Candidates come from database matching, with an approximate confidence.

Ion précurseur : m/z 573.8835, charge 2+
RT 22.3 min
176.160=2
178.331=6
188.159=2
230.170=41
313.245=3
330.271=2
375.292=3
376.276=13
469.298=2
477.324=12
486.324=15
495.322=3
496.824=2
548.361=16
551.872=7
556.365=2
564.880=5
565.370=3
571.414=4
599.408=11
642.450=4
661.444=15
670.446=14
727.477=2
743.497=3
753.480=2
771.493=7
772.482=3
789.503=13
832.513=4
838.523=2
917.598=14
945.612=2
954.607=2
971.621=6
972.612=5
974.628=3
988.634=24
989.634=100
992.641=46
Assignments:
230.17,cleaved tag
376.28,y1
477.32,y2
548.36,y3
564.88,precursor-H2O++
565.37,precursor-NH3++
571.41,a4
599.41,b4
642.45,a5
670.45,b5
743.50,a6
753.48,b6-H2O
771.49,b6
Candidate: AAK(+229.16)VATK(+229.16) (confidence 0.85)
Elemental formula: C46[13C]8H97N11[15N]2O13; Precursor error: -1.2 ppm; Bonds covered: 3 of 6; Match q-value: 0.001; Protein's organism: Homo sapiens; Neutral mass: 1145.752 Da

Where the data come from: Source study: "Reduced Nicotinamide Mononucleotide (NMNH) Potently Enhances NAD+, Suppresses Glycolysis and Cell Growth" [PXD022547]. The sample was taken from Homo sapiens. Proteins were cut into peptides with trypsin. Fragment spectra were generated by HCD and measured on Orbitrap Fusion Lumos.